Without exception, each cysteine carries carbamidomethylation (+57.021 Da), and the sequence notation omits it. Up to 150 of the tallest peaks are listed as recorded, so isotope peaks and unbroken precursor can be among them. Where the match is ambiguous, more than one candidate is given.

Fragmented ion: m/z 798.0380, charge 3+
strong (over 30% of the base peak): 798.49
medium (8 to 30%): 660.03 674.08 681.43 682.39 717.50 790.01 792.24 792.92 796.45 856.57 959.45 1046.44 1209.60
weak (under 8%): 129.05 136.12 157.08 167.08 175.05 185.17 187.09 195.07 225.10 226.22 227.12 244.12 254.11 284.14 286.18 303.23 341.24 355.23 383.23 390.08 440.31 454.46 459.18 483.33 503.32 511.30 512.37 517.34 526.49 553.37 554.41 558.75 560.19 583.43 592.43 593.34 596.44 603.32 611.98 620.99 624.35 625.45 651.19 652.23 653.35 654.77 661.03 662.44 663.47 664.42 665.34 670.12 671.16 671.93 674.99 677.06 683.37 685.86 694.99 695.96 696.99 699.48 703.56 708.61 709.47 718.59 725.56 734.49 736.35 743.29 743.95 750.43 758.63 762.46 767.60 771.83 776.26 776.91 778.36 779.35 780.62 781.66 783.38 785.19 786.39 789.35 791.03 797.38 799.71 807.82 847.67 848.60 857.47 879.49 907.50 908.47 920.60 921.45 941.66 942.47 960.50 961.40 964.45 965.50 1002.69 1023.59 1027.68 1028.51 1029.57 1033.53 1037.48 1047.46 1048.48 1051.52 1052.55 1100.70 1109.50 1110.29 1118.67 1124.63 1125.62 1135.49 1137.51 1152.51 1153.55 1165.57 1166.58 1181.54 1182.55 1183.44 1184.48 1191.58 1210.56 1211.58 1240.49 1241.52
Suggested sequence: RPGAELGPEGSTGHSYNQ(deam)YSQR
ID confidence: 70%
Other candidates: RPGAELGPEGSTGHSYNQYSQ(deam)R - 20%; RPGAELGPEGSTGHSYN(deam)QYSQR - 5%
Neutral mass: 2391.092 Da
Peak annotations for the leading candidate: 136.12 Y immonium; 157.08 y1-H2O; 175.05 y1; 254.11 b2; 303.23 y2; 511.30 b5; 512.37 b5 isotope; 553.37 y4; 554.41 y4 isotope; 592.43 y9^2; 620.99 y10^2; 624.35 b6; 625.45 b6 isotope; 674.08 b14^2; 681.43 b7; 682.39 y5; 683.37 y5 isotope; 694.99 y19^3; 708.61 b15-H2O^2; 717.50 b15^2; 790.01 b16-H2O^2; 792.24 p-H2O^3; 856.57 y15^2; 907.50 b9; 908.47 b9 isotope; 920.60 b18^2; 942.47 y7-NH3; 959.45 y7; 960.50 y7 isotope; 964.45 b10; 965.50 b10 isotope; 1028.51 y8-H2O; 1046.44 y8; 1047.46 y8 isotope; 1051.52 b11; 1052.55 b11 isotope; 1152.51 b12; 1153.55 b12 isotope; 1165.57 y9-H2O; 1183.44 y9; 1184.48 y9 isotope; 1209.60 b13; 1210.56 b13 isotope; 1240.49 y10; 1241.52 y10 isotope

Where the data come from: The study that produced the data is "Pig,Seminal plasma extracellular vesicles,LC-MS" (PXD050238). The sample was prepared from Sus scrofa domesticus. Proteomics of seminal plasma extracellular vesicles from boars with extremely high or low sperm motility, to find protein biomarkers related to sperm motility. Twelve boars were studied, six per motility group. The digestion used trypsin. These are HCD spectra acquired on Orbitrap Fusion. MS2 resolution: low (0.5 m/z tolerance).